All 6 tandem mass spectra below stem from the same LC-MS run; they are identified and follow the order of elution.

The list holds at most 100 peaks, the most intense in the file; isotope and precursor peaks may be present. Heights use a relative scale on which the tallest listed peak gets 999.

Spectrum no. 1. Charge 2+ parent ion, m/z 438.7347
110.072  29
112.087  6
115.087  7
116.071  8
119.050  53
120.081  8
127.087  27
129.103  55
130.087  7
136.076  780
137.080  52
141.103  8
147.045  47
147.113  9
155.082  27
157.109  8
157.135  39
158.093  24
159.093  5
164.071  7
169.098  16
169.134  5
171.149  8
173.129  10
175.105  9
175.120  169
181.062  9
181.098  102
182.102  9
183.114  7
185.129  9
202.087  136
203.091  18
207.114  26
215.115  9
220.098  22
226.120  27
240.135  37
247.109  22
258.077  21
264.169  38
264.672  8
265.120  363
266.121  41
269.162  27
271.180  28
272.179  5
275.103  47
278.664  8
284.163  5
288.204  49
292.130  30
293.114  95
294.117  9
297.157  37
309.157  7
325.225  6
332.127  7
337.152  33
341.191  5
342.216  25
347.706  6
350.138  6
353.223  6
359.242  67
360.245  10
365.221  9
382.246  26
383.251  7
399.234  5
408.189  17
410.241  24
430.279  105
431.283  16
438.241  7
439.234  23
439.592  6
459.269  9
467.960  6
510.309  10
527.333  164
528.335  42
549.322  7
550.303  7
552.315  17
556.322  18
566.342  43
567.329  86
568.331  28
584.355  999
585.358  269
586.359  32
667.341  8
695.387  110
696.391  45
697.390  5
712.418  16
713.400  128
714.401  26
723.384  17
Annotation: R-NH3 immonium at 112.087, internal GP-CO at 127.087, Y immonium at 136.076, Y immonium isotope at 137.080, internal PA-CO at 141.103, internal GP at 155.082, y1-H2O at 157.109, internal AL-CO at 157.135, y1-NH3 at 158.093, internal PA at 169.098, y1 at 175.120, internal AL at 185.129, internal GPA at 226.120, internal PAA at 240.135, y5 2+ at 264.169, y5 2+ isotope at 264.672, a2 at 265.120, a2 isotope at 266.121, y2-NH3 at 271.180, b2-H2O at 275.103, y2 at 288.204, b2 at 293.114, b2 isotope at 294.117, internal GPAA at 297.157, b3-H2O at 332.127, y3-NH3 at 342.216, b3 at 350.138, internal PAAL at 353.223, y3 at 359.242, y3 isotope at 360.245, y4 at 430.279, y4 isotope at 431.283, y5-NH3 at 510.309, y5 at 527.333, y5 isotope at 528.335, y6-NH3 at 567.329, y6-NH3 isotope at 568.331, y6 at 584.355, y6 isotope at 585.358, y6 2nd isotope at 586.359, y7 at 713.400, y7 isotope at 714.401
Match: YQ(deam)GPAALR
Posterior probability: 0.99
Theoretical neutral mass: 875.4501 Da
Matched intensity: 77%
Cleavages seen: 7 of 7
Source protein: Stabilizer of axonemal microtubules 5 (SAXO5, Q8NA69)
Protein positions: 459-466
Species: Homo sapiens
Measured neutral mass: 875.455 Da

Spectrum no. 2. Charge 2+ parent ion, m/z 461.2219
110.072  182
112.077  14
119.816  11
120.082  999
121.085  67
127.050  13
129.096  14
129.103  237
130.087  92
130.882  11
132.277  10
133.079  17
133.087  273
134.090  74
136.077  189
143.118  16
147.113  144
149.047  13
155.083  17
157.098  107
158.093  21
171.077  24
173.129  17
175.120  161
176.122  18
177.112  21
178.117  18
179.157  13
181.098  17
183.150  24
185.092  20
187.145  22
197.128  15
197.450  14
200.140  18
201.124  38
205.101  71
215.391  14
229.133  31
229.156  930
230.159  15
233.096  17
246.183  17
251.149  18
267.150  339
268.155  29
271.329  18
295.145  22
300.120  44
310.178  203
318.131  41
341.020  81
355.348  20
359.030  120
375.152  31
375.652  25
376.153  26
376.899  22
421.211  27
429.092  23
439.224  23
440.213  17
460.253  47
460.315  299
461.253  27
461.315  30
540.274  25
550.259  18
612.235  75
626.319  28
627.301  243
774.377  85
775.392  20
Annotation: F immonium at 120.082, F immonium isotope at 121.085, y1-H2O at 129.103, y1-NH3 at 130.087, Y immonium at 136.077, y1 at 147.113, a2 at 267.150, a2 isotope at 268.155, b2 at 295.145, internal STQ(deam)-H2O at 300.120, y2 at 310.178, internal STQ(deam) at 318.131, y3-H2O at 421.211, y3 at 439.224, y4 at 540.274, y5 at 627.301, y6 at 774.377
Match: FFSTQ(deam)YK
Posterior probability: 0.99
Theoretical neutral mass: 920.4280 Da
Matched intensity: 46%
Cleavages seen: 6 of 6
Source protein: Stabilizer of axonemal microtubules 5 (SAXO5, Q8NA69)
Protein positions: 446-452
Species: Homo sapiens
Measured neutral mass: 920.429 Da

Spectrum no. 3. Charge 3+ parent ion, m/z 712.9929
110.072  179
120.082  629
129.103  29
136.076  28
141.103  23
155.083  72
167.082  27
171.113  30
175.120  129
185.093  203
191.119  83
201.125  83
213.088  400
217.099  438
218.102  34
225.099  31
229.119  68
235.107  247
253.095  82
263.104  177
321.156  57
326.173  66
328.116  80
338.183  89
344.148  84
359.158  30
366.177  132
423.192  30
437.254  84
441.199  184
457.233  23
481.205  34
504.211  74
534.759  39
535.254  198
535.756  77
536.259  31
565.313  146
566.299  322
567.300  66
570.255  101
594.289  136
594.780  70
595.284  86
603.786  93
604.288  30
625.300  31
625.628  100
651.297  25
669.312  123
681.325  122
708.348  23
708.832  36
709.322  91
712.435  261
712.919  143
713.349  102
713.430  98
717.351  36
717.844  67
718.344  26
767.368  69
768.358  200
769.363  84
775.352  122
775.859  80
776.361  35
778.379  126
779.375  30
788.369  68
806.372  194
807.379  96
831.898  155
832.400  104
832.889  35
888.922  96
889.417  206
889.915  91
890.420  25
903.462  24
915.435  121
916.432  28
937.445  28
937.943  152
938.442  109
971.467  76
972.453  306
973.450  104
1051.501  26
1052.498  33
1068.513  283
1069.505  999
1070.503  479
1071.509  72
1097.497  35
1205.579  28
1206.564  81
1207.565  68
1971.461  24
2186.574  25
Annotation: H immonium at 110.072, F immonium at 120.082, Y immonium at 136.076, internal PG at 155.083, y1 at 175.120, internal DP-CO at 185.093, internal DL-CO at 201.125, internal DP at 213.088, internal DH-CO at 225.099, internal DL at 229.119, a2 at 235.107, internal DH at 253.095, b2 at 263.104, y2-NH3 at 321.156, internal PDL at 326.173, internal DPD at 328.116, y2 at 338.183, internal DLD at 344.148, internal LDH at 366.177, y3 at 437.254, internal DPDL at 441.199, internal DLDL at 457.233, internal DLDH at 481.205, internal PGFSD at 504.211, y9 2+ at 535.254, y9 2+ isotope at 535.756, y9 2+ 2nd isotope at 536.259, y4 at 566.299, y4 isotope at 567.300, b5-H2O at 570.255, y10-H2O 2+ at 594.780, y10-H2O 2+ isotope at 595.284, y10 2+ at 603.786, y10 2+ isotope at 604.288, y16 3+ at 625.628, internal PDLDLD at 669.312, y5 at 681.325, y12-H2O 2+ at 708.832, y12-NH3 2+ at 709.322, y12 2+ at 717.844, y12 2+ isotope at 718.344, y6 at 768.358, y6 isotope at 769.363, y13 2+ at 775.352, y13 2+ isotope at 775.859, y13 2+ 2nd isotope at 776.361, y14 2+ at 831.898, y14 2+ isotope at 832.400, y15 2+ at 889.417, y15 2+ isotope at 889.915, y15 2+ 2nd isotope at 890.420, y7 at 915.435, y7 isotope at 916.432, y16 2+ at 937.943, y16 2+ isotope at 938.442, y8 at 972.453, y8 isotope at 973.450, y9-H2O at 1051.501, y9-H2O isotope at 1052.498, y9 at 1069.505, y9 isotope at 1070.503, y9 2nd isotope at 1071.509, y10 at 1206.564, y10 isotope at 1207.565
Match: FDPDLDLDHPGFSDQ(deam)VYR
Posterior probability: 0.99
Theoretical neutral mass: 2135.9436 Da
Matched intensity: 74%
Cleavages seen: 15 of 17
Source protein: Tyrosine 3-monooxygenase (TH, P07101)
Protein positions: 214-231
Species: Homo sapiens
Measured neutral mass: 2135.957 Da

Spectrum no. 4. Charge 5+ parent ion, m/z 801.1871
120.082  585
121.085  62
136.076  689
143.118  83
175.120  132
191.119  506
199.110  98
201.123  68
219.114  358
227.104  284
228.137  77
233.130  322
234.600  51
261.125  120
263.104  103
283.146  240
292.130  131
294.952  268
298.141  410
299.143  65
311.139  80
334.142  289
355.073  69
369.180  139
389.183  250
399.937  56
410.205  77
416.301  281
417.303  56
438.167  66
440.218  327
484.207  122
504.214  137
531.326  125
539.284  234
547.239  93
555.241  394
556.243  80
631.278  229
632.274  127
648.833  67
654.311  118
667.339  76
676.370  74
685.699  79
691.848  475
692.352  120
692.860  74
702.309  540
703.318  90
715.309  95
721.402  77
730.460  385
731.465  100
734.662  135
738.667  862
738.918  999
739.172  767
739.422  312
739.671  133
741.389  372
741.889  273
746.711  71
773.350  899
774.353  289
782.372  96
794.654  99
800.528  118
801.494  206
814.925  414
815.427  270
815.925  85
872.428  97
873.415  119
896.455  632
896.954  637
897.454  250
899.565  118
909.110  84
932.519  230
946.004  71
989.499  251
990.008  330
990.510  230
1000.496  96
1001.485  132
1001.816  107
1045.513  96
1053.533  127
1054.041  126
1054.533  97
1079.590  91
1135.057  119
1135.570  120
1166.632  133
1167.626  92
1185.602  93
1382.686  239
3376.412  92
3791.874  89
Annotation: F immonium at 120.082, F immonium isotope at 121.085, Y immonium at 136.076, y1 at 175.120, a2 at 191.119, internal PE-CO at 199.110, b2 at 219.114, internal PE at 227.104, internal VQ at 228.137, internal PY-CO at 233.130, internal PY at 261.125, internal FD at 263.104, internal YF-CO at 283.146, internal YQ at 292.130, internal PEA at 298.141, internal PEA isotope at 299.143, internal YF at 311.139, b3 at 334.142, internal PEAA at 369.180, internal QPY at 389.183, y3 at 416.301, y3 isotope at 417.303, internal PEAAA at 440.218, internal PYQD at 504.214, y4 at 531.326, internal PEAAAV at 539.284, b6 at 631.278, internal PYQDQ at 632.274, y12 2+ at 691.848, y12 2+ isotope at 692.352, y12 2+ 2nd isotope at 692.860, b7 at 702.309, b7 isotope at 703.318, y6 at 730.460, y6 isotope at 731.465, y13 2+ at 741.389, y13 2+ isotope at 741.889, b8 at 773.350, b8 isotope at 774.353, y14 2+ at 814.925, y14 2+ isotope at 815.427, y14 2+ 2nd isotope at 815.925, b9 at 872.428, y15 2+ at 896.455, y15 2+ isotope at 896.954, y15 2+ 2nd isotope at 897.454, y8 at 932.519, y16 2+ at 946.004, y17 2+ at 989.499, y17 2+ isotope at 990.008, y17 2+ 2nd isotope at 990.510, b10 at 1000.496, y18 2+ at 1053.533, y18 2+ isotope at 1054.041, y9 at 1079.590, y19 2+ at 1135.057, y10 at 1166.632, y10 isotope at 1167.626, y20 2+ at 1185.602, y12 at 1382.686
Match: AFDPEAAAVQPYQDQTYQSVYFVSESFSDAKDKLR via the M+1 peak
Posterior probability: 0.90
Theoretical neutral mass: 3999.8803 Da
Matched intensity: 68%
Cleavages seen: 23 of 34
Source protein: Tyrosine 3-monooxygenase (TH, P07101)
Protein positions: 442-476
Species: Homo sapiens
Measured neutral mass: 4000.899 Da (M+1 peak)

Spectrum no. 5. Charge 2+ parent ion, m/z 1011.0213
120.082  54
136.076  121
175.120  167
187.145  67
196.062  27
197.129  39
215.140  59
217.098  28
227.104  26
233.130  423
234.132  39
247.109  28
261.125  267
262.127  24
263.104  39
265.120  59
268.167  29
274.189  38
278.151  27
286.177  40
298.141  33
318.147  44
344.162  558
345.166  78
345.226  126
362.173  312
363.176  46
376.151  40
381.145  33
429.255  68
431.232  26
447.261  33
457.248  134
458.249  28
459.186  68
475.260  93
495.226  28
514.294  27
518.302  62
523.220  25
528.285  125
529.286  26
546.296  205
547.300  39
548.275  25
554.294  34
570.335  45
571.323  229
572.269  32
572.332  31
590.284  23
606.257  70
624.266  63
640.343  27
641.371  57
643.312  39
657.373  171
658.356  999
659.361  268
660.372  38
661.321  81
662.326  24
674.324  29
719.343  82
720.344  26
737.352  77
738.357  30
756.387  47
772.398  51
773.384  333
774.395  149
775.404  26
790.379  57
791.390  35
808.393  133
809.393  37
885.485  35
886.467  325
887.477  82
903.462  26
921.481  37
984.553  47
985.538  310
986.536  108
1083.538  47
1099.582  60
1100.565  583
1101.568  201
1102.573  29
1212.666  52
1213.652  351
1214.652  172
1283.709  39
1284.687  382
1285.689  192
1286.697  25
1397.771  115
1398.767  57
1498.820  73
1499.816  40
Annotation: F immonium at 120.082, Y immonium at 136.076, y1 at 175.120, internal TL-CO at 187.145, internal TL-H2O at 197.129, internal TL at 215.140, internal PQ(deam) at 227.104, internal PY-CO at 233.130, internal PY-CO isotope at 234.132, internal YT-H2O at 247.109, internal PY at 261.125, internal PY isotope at 262.127, b2 at 263.104, internal YT at 265.120, internal TLA-H2O at 268.167, y2 at 274.189, internal TLA at 286.177, internal PQ(deam)A at 298.141, internal PYT-H2O at 344.162, internal PYT-H2O isotope at 345.166, y3 at 345.226, internal PYT at 362.173, internal PYT isotope at 363.176, internal DPY at 376.151, y4-NH3 at 457.248, y4-NH3 isotope at 458.249, internal PYTL at 475.260, a4 at 495.226, b4 at 523.220, internal PYTLA at 546.296, internal PYTLA isotope at 547.300, y5-NH3 at 554.294, y5 at 571.323, b5-H2O at 606.257, b5 at 624.266, y6-H2O at 640.343, y6 at 658.356, y6 isotope at 659.361, b6-H2O at 719.343, b6-H2O isotope at 720.344, b6 at 737.352, b6 isotope at 738.357, y7 at 773.384, b7-H2O at 790.379, b7 at 808.393, b7 isotope at 809.393, y8 at 886.467, y8 isotope at 887.477, b8-H2O at 903.462, b8 at 921.481, y9 at 985.538, y9 isotope at 986.536, y10-NH3 at 1083.538, y10 at 1100.565, y10 isotope at 1101.568, y10 2nd isotope at 1102.573, y11 at 1213.652, y11 isotope at 1214.652, y12 at 1284.687, y12 isotope at 1285.689, y12 2nd isotope at 1286.697, y13 at 1397.771, y13 isotope at 1398.767, y14 at 1498.820, y14 isotope at 1499.816
Match: FDPYTLAIDVLDSPQ(deam)AVR
Posterior probability: 0.99
Theoretical neutral mass: 2020.0153 Da
Matched intensity: 84%
Cleavages seen: 14 of 17
Source protein: Tyrosine 3-monooxygenase (TH, P07101)
Protein positions: 490-507
Species: Homo sapiens
Measured neutral mass: 2020.028 Da

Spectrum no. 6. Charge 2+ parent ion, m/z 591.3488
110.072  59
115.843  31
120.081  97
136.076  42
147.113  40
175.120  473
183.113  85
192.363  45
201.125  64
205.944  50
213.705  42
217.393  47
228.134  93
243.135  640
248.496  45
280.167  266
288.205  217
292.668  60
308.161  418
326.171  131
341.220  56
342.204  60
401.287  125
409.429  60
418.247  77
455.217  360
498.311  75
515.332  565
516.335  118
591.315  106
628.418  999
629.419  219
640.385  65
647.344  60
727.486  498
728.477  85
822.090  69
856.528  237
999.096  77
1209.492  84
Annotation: y1 at 175.120, internal IN at 228.134, internal LE at 243.135, y2 at 288.205, b3-H2O at 308.161, b3 at 326.171, internal INL at 341.220, internal LEV at 342.204, y3 at 401.287, b4 at 455.217, y4-NH3 at 498.311, y4 at 515.332, y4 isotope at 516.335, y5 at 628.418, y5 isotope at 629.419, y6 at 727.486, y7 at 856.528
Match: (pyro)-QTLEVINLLR
Posterior probability: 0.99
Theoretical neutral mass: 1180.6816 Da
Matched intensity: 76%
Cleavages seen: 7 of 9
Source protein: Kelch-like protein 20 (KLHL20, Q9Y2M5)
Protein positions: 53-62
Species: Homo sapiens
Measured neutral mass: 1180.683 Da

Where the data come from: Source species: Homo sapiens. The proteins were cleaved with trypsin. Ions fragmented via HCD.